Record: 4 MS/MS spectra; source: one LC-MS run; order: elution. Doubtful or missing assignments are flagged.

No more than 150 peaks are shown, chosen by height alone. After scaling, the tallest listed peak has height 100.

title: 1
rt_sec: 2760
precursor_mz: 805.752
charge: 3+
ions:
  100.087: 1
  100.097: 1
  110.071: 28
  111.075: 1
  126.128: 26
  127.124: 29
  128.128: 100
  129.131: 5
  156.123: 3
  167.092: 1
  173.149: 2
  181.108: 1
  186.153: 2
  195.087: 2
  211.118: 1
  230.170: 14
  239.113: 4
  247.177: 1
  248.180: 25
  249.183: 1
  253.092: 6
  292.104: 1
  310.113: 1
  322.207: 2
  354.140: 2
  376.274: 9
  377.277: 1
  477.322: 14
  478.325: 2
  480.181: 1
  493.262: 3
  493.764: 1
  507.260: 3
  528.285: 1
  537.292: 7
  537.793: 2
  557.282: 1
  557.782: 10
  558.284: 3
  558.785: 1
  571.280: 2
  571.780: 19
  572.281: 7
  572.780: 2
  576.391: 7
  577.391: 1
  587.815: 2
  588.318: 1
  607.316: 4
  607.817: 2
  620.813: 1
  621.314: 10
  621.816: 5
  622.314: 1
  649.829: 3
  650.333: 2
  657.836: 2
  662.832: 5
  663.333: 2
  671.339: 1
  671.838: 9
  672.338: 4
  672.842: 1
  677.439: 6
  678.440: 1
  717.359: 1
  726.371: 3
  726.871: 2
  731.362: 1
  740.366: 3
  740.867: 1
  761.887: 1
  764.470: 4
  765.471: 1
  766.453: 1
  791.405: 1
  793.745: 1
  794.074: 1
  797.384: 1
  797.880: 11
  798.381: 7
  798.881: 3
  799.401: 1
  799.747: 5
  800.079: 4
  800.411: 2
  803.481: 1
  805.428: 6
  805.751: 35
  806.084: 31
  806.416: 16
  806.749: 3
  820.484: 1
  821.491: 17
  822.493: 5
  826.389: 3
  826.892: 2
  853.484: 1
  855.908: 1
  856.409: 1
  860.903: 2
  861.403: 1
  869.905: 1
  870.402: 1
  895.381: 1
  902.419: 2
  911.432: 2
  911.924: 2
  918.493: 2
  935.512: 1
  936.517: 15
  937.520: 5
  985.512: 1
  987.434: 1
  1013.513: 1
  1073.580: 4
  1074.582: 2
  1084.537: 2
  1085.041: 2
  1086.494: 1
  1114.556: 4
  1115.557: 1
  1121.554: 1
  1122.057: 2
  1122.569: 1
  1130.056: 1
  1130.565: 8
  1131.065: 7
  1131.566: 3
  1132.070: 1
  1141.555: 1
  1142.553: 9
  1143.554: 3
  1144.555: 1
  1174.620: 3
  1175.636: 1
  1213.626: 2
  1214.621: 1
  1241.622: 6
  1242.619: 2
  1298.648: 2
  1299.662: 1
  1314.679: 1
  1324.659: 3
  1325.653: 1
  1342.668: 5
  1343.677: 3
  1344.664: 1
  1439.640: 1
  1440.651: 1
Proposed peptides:
  SK[+229.1629]GSYSC[+57.0215]EVTHEGSTVTK[+229.1629] (favoured)
Peak identities: {"376.27": "y1", "477.32": "y2", "576.39": "y3", "677.44": "y4", "764.47": "y5", "821.49": "y6", "826.39": "b13^2", "869.91": "b14^2", "803.48": "y6-H2O", "799.75": "precursor-H2O^3", "110.07": "imm(H)", "230.17": "tag ion", "126.13": "reporter", "127.12": "reporter", "128.13": "reporter", "129.13": "reporter", "111.08": "imm(H) isotope", "377.28": "y1 isotope", "478.33": "y2 isotope", "577.39": "y3 isotope", "678.44": "y4 isotope", "765.47": "y5 isotope", "800.08": "precursor-H2O^3 isotope", "800.41": "precursor-H2O^3 2nd isotope", "822.49": "y6 isotope", "826.89": "b13^2 isotope", "870.40": "b14^2 isotope"}

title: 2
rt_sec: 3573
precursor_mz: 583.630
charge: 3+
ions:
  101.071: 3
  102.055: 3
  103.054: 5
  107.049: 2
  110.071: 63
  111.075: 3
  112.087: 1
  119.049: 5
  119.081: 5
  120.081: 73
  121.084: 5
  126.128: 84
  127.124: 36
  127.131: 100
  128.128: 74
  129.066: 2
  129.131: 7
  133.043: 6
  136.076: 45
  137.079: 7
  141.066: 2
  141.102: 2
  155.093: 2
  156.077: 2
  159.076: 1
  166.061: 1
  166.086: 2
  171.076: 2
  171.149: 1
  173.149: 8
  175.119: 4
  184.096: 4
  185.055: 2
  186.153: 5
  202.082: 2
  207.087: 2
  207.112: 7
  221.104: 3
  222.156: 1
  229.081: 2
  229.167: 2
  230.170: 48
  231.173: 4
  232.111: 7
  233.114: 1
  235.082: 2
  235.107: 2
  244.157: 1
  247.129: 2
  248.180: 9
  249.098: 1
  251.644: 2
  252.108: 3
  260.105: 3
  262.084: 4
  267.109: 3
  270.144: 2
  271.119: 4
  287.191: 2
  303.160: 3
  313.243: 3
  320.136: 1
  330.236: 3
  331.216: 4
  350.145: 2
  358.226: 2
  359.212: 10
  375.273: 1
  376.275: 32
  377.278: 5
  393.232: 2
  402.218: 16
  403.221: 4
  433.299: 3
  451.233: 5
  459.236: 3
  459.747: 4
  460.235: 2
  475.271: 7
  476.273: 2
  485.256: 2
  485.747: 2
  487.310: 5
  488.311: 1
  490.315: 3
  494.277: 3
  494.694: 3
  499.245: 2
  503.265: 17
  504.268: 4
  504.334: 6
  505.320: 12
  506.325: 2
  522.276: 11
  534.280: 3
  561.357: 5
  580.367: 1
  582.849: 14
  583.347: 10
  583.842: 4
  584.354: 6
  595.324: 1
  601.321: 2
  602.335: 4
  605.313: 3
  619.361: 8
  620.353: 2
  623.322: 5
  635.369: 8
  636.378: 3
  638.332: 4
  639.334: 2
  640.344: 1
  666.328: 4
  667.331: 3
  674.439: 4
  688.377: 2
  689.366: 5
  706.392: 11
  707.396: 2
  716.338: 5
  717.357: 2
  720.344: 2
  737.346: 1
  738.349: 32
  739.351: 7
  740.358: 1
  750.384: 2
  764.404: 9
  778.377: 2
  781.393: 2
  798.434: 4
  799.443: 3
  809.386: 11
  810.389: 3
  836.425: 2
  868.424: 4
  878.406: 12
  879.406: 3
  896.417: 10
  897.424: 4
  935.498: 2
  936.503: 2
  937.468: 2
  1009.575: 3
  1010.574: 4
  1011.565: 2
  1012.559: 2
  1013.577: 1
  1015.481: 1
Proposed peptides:
  [+229.1629]-EYTDASFSNQ[+0.9840]K[+229.1629] (favoured)
  [+229.1629]-EYTDASFSN[+0.9840]QK[+229.1629] (outside chance)
The peaks do not settle the modification site.
Peak identities (first sequence): {"376.28": "y1", "505.32": "y2", "619.36": "y3", "706.39": "y4", "359.21": "b1", "522.28": "b2", "623.32": "b3", "738.35": "b4", "809.39": "b5", "896.42": "b6", "487.31": "y2-H2O", "602.34": "y3-NH3", "688.38": "y4-H2O", "689.37": "y4-NH3", "605.31": "b3-H2O", "720.34": "b4-H2O", "878.41": "b6-H2O", "331.22": "a1", "494.28": "a2", "595.32": "a3", "781.39": "a5", "868.42": "a6", "141.07": "int AS-H2O", "159.08": "int AS", "202.08": "int SN", "207.11": "int SF-CO", "235.11": "int SF", "102.06": "imm(E)", "120.08": "imm(F)", "136.08": "imm(Y)", "230.17": "tag ion", "126.13": "reporter", "127.12": "reporter", "127.13": "reporter", "128.13": "reporter", "129.13": "reporter", "121.08": "imm(F) isotope", "137.08": "imm(Y) isotope", "231.17": "tag ion isotope", "377.28": "y1 isotope", "488.31": "y2-H2O isotope", "506.33": "y2 isotope", "707.40": "y4 isotope", "739.35": "b4 isotope", "740.36": "b4 2nd isotope", "810.39": "b5 isotope", "879.41": "b6-H2O isotope", "897.42": "b6 isotope"}

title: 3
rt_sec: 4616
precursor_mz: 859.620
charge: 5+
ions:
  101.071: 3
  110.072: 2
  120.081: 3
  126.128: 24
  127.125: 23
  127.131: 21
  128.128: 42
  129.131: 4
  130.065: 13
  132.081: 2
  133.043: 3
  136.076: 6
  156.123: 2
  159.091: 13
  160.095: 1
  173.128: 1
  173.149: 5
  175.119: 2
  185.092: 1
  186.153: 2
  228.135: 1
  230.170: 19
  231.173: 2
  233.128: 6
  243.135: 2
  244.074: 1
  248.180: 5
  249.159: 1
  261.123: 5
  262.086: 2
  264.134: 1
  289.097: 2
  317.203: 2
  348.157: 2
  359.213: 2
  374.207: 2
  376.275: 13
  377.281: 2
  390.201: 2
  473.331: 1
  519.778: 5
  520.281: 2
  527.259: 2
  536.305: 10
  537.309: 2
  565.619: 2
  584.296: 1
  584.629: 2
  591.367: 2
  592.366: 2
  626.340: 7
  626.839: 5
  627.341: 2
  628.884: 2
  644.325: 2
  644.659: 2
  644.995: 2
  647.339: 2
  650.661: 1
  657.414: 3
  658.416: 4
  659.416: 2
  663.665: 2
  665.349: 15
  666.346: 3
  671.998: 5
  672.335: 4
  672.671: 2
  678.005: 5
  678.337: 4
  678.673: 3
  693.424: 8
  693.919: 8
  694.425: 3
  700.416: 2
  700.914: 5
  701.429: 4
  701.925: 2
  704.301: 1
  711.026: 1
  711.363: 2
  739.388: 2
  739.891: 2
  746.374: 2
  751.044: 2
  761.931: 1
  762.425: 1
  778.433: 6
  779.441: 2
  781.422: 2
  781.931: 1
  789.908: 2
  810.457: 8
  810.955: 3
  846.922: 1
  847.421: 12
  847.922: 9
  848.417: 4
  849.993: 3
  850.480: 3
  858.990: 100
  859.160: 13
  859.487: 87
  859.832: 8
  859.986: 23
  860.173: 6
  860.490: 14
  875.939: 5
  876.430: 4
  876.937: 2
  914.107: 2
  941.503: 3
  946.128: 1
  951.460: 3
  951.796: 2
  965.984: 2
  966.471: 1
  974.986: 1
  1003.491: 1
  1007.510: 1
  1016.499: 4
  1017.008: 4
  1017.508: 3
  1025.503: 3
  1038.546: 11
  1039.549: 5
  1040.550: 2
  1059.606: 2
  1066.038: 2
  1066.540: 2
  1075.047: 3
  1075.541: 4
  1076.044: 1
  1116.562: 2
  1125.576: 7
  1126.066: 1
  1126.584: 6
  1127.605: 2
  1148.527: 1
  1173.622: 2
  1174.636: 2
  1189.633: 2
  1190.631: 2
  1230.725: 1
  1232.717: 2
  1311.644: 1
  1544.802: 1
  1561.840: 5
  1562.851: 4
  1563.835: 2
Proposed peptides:
  [+229.1629]-C[+57.0215]HFGYK[+229.1629]PETDGPTTVTC[+57.0215]QSNLEWSPYIEC[+57.0215]K[+229.1629] as its M+2 isotope (favoured)
  [+229.1629]-C[+57.0215]HFGYK[+229.1629]PETDGPTTVTC[+57.0215]QSN[+0.9840]LEWSPYIEC[+57.0215]K[+229.1629] as its M+1 isotope (outside chance)
A deamidated peptide is hard to tell from a heavier isotope of the unmodified one.
Peak identities (first sequence): {"376.28": "y1", "536.31": "y2", "665.35": "y3", "778.43": "y4", "941.50": "y5", "1038.55": "y6", "519.78": "y6^2", "1125.58": "y7", "1311.64": "y8", "390.20": "b1", "527.26": "b2", "264.13": "b2^2", "626.34": "b6^2", "739.39": "b8^2", "789.91": "b9^2", "847.42": "b10^2", "875.94": "b11^2", "584.30": "b11^3", "974.99": "b13^2", "1025.50": "b14^2", "1075.05": "b15^2", "951.46": "b21^3", "647.34": "y3-H2O", "965.98": "b13-H2O^2", "966.47": "b13-NH3^2", "1016.50": "b14-H2O^2", "1066.04": "b15-H2O^2", "1116.56": "b16-H2O^2", "185.09": "int SP", "228.14": "int NL", "233.13": "int PY-CO", "243.14": "int LE", "244.07": "int TC[+57.0215]-H2O", "261.12": "int PY", "262.09": "int TC[+57.0215]", "289.10": "int C[+57.0215]Q", "348.16": "int SPY", "374.21": "int PYI", "101.07": "imm(Q)", "110.07": "imm(H)", "120.08": "imm(F)", "133.04": "imm(C(cam))", "136.08": "imm(Y)", "159.09": "imm(W)", "230.17": "tag ion", "126.13": "reporter", "127.13": "reporter", "127.13": "reporter", "128.13": "reporter", "129.13": "reporter", "160.10": "imm(W) isotope", "231.17": "tag ion isotope", "377.28": "y1 isotope", "520.28": "y6^2 isotope", "537.31": "y2 isotope", "584.63": "b11^3 isotope", "626.84": "b6^2 isotope", "627.34": "b6^2 2nd isotope", "666.35": "y3 isotope", "739.89": "b8^2 isotope", "779.44": "y4 isotope", "847.92": "b10^2 isotope", "848.42": "b10^2 2nd isotope", "951.80": "b21^3 isotope", "1017.01": "b14-H2O^2 isotope", "1017.51": "b14-H2O^2 2nd isotope", "1039.55": "y6 isotope", "1040.55": "y6 2nd isotope", "1066.54": "b15-H2O^2 isotope", "1075.54": "b15^2 isotope", "1076.04": "b15^2 2nd isotope", "1126.58": "y7 isotope"}

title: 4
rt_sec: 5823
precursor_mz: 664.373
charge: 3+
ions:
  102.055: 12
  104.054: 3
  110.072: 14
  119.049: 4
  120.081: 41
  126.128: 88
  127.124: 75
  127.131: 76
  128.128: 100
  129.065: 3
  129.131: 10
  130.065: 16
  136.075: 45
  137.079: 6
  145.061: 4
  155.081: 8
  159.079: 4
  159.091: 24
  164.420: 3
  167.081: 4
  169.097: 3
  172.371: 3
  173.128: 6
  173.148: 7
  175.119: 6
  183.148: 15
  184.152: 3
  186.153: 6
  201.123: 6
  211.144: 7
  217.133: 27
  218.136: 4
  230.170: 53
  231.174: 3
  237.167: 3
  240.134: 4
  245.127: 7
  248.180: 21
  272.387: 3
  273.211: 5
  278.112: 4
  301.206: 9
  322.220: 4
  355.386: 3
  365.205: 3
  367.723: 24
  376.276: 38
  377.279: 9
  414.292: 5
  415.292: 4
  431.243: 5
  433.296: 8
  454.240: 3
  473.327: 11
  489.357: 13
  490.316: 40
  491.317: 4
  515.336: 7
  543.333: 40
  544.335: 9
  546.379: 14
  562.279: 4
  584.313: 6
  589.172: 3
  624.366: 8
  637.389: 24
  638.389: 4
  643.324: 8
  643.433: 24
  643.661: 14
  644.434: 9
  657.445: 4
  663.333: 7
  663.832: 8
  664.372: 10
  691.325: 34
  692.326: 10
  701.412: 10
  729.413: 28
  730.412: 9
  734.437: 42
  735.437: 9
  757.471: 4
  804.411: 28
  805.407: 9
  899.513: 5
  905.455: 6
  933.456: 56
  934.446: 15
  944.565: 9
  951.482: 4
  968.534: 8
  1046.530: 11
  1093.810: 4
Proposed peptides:
  [+229.1629]-NSMEIEIPLPFGGK[+229.1629] as its M+1 isotope (secure)
Peak identities: {"376.28": "y1", "433.30": "y2", "490.32": "y3", "637.39": "y4", "734.44": "y5", "367.72": "y5^2", "944.57": "y7", "431.24": "b2", "562.28": "b3", "691.33": "b4", "804.41": "b5", "933.46": "b6", "1046.53": "b7", "663.33": "a4", "905.46": "a6", "102.06": "imm(E)", "104.05": "imm(M)", "120.08": "imm(F)", "230.17": "tag ion", "126.13": "reporter", "127.12": "reporter", "127.13": "reporter", "128.13": "reporter", "129.13": "reporter", "231.17": "tag ion isotope", "377.28": "y1 isotope", "491.32": "y3 isotope", "638.39": "y4 isotope", "692.33": "b4 isotope", "735.44": "y5 isotope", "805.41": "b5 isotope"}

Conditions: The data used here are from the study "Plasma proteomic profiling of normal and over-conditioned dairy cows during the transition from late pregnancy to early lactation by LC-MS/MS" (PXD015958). The origin of the sample is Bos taurus. Plasma proteins reduced (DTT), alkylated (IAA), acetone-precipitated, trypsin-digested, TMT 10plex labelled with a pooled internal standard (126); nano-LC C18 120 min gradient, Q Exactive Plus, positive mode, DDA Top8, HCD. The sample: strain: Holstein; material: blood plasma. Protein digestion was performed with trypsin. Instrument = Q Exactive Plus.